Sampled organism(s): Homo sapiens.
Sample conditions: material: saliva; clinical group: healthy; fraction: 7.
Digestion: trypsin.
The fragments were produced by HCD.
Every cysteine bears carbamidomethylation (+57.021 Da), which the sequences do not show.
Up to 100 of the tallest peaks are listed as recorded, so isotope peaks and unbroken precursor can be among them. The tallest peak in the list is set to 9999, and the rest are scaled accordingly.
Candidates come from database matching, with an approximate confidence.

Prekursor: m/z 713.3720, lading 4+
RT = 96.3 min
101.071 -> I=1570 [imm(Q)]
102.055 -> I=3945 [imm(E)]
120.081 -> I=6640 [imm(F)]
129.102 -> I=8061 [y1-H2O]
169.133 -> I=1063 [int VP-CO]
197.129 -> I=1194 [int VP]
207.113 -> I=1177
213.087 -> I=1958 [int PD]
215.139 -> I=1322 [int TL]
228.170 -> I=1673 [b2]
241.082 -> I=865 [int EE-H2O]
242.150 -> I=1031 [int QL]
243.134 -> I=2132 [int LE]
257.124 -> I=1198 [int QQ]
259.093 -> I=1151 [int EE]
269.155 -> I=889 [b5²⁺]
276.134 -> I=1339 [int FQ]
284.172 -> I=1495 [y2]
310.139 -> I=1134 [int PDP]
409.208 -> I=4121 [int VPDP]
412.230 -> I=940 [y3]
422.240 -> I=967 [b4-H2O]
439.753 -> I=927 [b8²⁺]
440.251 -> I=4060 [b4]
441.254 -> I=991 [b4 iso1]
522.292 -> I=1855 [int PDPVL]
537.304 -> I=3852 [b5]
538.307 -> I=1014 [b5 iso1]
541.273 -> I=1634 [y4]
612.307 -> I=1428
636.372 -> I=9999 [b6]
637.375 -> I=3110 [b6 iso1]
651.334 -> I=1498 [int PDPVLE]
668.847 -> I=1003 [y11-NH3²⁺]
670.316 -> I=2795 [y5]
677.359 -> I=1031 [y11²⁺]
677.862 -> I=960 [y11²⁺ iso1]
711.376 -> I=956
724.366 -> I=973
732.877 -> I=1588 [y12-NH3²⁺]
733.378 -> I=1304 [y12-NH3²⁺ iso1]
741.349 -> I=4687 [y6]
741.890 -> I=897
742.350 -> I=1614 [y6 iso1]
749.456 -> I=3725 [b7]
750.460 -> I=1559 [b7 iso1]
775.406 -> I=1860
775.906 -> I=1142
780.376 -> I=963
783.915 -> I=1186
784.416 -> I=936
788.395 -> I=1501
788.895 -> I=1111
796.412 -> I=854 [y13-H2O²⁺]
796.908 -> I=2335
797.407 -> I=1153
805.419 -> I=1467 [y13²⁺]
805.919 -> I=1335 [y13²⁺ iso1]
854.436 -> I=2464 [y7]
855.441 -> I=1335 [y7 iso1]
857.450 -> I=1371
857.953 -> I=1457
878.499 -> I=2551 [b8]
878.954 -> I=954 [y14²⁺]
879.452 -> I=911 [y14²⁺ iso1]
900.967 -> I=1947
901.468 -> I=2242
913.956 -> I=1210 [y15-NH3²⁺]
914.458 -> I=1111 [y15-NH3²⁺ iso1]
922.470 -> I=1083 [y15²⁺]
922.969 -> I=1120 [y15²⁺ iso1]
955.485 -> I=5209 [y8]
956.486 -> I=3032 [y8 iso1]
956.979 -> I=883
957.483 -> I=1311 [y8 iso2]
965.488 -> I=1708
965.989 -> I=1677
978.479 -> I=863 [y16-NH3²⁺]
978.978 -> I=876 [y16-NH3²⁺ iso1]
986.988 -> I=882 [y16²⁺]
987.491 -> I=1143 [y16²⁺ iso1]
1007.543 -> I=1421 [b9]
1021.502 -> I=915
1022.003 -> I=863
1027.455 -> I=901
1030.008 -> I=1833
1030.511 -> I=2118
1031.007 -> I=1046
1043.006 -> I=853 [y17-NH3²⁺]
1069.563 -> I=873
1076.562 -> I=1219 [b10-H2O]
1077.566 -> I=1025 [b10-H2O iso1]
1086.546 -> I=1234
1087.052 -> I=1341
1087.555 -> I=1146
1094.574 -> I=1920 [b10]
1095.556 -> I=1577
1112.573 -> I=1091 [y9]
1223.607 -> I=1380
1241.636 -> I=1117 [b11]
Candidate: KVPDPVLEESFQQLQR[Deamidated]TLAEEQHK [95%]
Chemical formula: C125H200N34O42
Error: +1.0 ppm
Protein's organism: Homo sapiens
Neutral mass: 2849.459 Da
Residues the ladder does not order: K1-V2, P3-D4, L14-Q15, H23-K24